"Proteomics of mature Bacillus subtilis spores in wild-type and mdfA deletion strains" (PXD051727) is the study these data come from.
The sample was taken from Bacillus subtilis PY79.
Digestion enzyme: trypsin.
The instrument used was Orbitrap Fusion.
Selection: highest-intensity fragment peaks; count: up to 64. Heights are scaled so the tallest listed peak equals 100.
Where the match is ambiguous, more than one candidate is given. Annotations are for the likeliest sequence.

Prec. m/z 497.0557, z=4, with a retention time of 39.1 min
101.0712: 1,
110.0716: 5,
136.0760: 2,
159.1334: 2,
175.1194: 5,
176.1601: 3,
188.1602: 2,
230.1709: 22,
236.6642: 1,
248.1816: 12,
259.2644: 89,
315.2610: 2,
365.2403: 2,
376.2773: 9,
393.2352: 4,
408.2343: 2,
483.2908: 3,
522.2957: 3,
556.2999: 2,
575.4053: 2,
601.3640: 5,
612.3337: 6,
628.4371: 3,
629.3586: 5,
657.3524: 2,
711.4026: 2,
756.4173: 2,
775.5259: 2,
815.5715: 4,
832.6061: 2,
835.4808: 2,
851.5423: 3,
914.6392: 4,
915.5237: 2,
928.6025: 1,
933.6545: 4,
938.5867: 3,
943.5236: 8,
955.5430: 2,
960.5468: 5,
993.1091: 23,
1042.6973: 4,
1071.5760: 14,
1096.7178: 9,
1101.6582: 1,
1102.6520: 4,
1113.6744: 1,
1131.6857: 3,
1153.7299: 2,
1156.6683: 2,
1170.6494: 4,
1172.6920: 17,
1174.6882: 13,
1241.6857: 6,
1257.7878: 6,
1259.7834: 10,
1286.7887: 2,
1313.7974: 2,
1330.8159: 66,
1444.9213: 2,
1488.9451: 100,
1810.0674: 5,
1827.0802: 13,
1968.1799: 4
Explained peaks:
- y1 +R, 175.1194
- y5, 815.5715
- y6 +V, 914.6392
- y7 +Q, 1042.6973
- y9 +SQ, 1257.7878
- b3 +[TMT6plex]-RNE, 629.3586
- b5++ +VS, 408.2343
- b6 +Q, 943.5236
- b7 +Q, 1071.5760
- b8 +V, 1170.6494
- b9 +A, 1241.6857
- y3-NH3, 628.4371
- y8-NH3, 1153.7299
- b2-NH3, 483.2908
- b3-NH3, 612.3337
- b4-NH3, 711.4026
- a3, 601.3640
- a6, 915.5237
- p++, 993.1091
- immonium Q, 101.0712
- tag ion, 230.1709
Top candidate: [TMT6plex]-RNEVSQQVAVLK[TMT6plex]R
ID confidence: probable, 90%
Elemental formula: C80[13C]8H155N25[15N]2O24
Error: -0.5 ppm
Explained intensity: 24%
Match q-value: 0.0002
From protein: Serine--tRNA ligase (serS, P37464)
Residues: 52-64
Measured neutral mass: 1984.194 Da